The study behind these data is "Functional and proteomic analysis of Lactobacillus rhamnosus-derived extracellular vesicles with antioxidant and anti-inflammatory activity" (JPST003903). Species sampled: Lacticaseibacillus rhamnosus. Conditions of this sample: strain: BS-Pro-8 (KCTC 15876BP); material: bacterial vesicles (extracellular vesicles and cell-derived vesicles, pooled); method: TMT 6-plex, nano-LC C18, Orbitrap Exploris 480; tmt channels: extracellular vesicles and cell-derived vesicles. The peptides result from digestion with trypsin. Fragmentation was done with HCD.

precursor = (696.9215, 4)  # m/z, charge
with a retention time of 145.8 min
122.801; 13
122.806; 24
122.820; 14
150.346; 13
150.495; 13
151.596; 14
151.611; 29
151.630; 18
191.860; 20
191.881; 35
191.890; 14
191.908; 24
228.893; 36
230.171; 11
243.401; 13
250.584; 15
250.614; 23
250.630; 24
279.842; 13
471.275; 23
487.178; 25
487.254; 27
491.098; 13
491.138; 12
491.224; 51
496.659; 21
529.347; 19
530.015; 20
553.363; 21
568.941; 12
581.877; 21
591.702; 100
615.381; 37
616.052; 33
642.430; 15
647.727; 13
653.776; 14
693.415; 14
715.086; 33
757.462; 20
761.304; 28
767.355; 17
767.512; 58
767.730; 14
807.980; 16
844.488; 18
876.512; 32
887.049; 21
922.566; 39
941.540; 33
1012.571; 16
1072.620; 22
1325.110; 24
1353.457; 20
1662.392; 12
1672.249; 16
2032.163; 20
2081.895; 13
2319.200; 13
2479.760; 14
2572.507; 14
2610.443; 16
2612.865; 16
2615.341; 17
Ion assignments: 529.347: y_5; 642.430: y_6; 757.462: y_7; 844.488: y_8; 941.540: y_9; 471.275: y_9²⁺; 1012.571: y_10; 496.659: b_7³⁺; 553.363: b_9³⁺; 887.049: b_10²⁺; 591.702: b_10³⁺; 922.566: b_11²⁺; 615.381: b_11³⁺; 647.727: b_12³⁺; 715.086: b_14³⁺; 230.171: intact tag
Ranked matches:
1. (tmt)-K(tmt)FVEK(tmt)PAVADAPSDLAIIGR (strong)
Modified residues: a TMT 6/10/11-plex tag on the N-terminus, a TMT 6/10/11-plex tag on K1 and a TMT 6/10/11-plex tag on K5
Chemical formula: C119[13C]12H217N28[15N]3O34
Theoretical neutral mass: 2783.6518 Da
Mass error: +1.8 ppm
Bond coverage: 8 of 19
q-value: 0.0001
Measured neutral mass: 2783.657 Da